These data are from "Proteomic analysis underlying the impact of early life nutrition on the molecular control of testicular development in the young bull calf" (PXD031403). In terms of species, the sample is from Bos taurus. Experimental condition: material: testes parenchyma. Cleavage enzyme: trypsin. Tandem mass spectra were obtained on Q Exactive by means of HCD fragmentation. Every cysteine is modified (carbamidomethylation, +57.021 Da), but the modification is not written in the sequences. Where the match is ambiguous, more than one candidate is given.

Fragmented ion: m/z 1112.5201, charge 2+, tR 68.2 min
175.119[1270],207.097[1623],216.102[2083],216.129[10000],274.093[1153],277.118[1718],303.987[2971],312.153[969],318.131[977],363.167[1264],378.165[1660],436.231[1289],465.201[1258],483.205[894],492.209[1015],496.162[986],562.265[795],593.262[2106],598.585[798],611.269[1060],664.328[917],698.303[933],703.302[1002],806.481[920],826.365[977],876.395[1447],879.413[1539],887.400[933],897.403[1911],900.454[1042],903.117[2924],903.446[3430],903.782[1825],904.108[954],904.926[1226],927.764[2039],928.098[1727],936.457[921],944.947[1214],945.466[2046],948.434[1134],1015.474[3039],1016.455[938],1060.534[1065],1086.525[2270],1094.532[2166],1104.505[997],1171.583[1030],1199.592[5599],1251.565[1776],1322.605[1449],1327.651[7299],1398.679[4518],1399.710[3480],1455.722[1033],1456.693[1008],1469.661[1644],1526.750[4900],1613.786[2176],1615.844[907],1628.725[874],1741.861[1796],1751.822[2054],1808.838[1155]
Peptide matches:
1. LSELDDRADALQAGASQFETS (confidence 99%)
PTMs: none | Molecular formula: C92H146N26O38 | Precursor mass error: -1.6 ppm | Intensity explained: 46% | Cleavages seen: 12 of 20 | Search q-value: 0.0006 | Specificity: one end was not made by the enzyme | Order taken from the database: L1-A8, T20-S21
Annotation:
175.119[1270] (n/a),207.097[1623] (y2),216.102[2083] (n/a),216.129[10000] (n/a),274.093[1153] (n/a),277.118[1718] (FE internal),303.987[2971] (n/a),312.153[969] (b3-H2O),318.131[977] (y3-H2O),363.167[1264] (SQF internal),378.165[1660] (FET internal),436.231[1289] (n/a),465.201[1258] (y4-H2O),483.205[894] (y4),492.209[1015] (SQFE internal),496.162[986] (n/a),562.265[795] (n/a),593.262[2106] (y5-H2O),598.585[798] (n/a),611.269[1060] (y5),664.328[917] (b12++),698.303[933] (y6),703.302[1002] (n/a),806.481[920] (n/a),826.365[977] (y8),876.395[1447] (n/a),879.413[1539] (n/a),887.400[933] (n/a),897.403[1911] (y9),900.454[1042] (b8),903.117[2924] (n/a),903.446[3430] (n/a),903.782[1825] (n/a),904.108[954] (n/a),904.926[1226] (n/a),927.764[2039] (n/a),928.098[1727] (n/a),936.457[921] (b18-NH3++),944.947[1214] (b18++),945.466[2046] (n/a),948.434[1134] (n/a),1015.474[3039] (b9),1016.455[938] (n/a),1060.534[1065] (n/a),1086.525[2270] (b10),1094.532[2166] (n/a),1104.505[997] (n/a),1171.583[1030] (n/a),1199.592[5599] (b11),1251.565[1776] (n/a),1322.605[1449] (n/a),1327.651[7299] (b12),1398.679[4518] (b13),1399.710[3480] (n/a),1455.722[1033] (b14),1456.693[1008] (n/a),1469.661[1644] (n/a),1526.750[4900] (b15),1613.786[2176] (b16),1615.844[907] (n/a),1628.725[874] (n/a),1741.861[1796] (b17),1751.822[2054] (n/a),1808.838[1155] (n/a)